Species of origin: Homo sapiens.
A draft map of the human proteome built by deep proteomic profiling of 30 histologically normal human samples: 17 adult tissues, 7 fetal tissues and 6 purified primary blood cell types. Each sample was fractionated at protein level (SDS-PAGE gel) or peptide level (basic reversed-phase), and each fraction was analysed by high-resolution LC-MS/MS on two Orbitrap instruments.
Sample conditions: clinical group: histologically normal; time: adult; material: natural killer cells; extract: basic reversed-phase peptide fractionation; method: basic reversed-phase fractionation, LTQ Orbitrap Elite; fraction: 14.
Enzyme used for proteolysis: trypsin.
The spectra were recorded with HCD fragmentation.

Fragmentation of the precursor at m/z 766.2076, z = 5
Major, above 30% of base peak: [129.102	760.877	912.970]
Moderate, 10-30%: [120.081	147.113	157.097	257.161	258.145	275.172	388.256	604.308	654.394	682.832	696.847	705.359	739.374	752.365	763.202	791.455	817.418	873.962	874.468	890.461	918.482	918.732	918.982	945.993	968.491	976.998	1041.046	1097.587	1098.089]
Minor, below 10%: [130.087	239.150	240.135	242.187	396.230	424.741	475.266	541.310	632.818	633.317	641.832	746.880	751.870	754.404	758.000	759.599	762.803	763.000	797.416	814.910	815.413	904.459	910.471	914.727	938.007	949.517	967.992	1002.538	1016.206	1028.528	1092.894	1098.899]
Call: (+43.01)-IIDRIHGTEEGQQILKQPVSERLDFVC(+57.02)SFLQK
Confidence: 99%
Modifications: carbamylation on the N-terminus and carbamidomethylation on C27; Error: +4.7 ppm; Explained intensity: 77%; Source protein: Nuclear mitotic apparatus protein 1 (NUMA1, Q14980); Stretches of unproven order: I2-R4, P18-V19, S20-D24, F25-F29
Ions assigned:
120.081,imm. F
129.102,a1
130.087,y1-NH3
147.113,y1
157.097,b1
242.187,a2
257.161,y2-H2O
258.145,y2-NH3
275.172,y2
388.256,y3
396.230,b6 2+
424.741,b7 2+
475.266,b8 2+
541.310,b4
604.308,b10 2+
632.818,b11 2+
633.317,b11 2+ 13C
654.394,b5
696.847,b12 2+
751.870,b13-H2O 2+
752.365,b13-NH3 2+
760.877,b13 2+
762.803,precursor-NH3 5+
763.000,precursor-NH3 5+ 13C
763.202,precursor-NH3 5+ 13C2
791.455,b6
814.910,y13 2+
815.413,y13 2+ 13C
817.418,b14 2+
873.962,b15 2+
874.468,b15 2+ 13C
904.459,y15-NH3 2+
912.970,y15 2+
938.007,b16 2+
949.517,b8
967.992,y16-H2O 2+
968.491,y16-NH3 2+
976.998,y16 2+
1028.528,y8
1041.046,y17 2+
1097.587,y18 2+
1098.089,y18 2+ 13C